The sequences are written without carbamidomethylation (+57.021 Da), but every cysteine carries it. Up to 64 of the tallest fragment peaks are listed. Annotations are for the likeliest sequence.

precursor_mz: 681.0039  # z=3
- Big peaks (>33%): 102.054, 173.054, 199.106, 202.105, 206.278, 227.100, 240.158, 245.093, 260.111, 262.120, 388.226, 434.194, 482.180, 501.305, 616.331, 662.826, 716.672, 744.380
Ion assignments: none made
Likeliest peptide: unidentified

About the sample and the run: Enzymatic digestion was performed using trypsin. Acquired on LTQ Orbitrap Elite.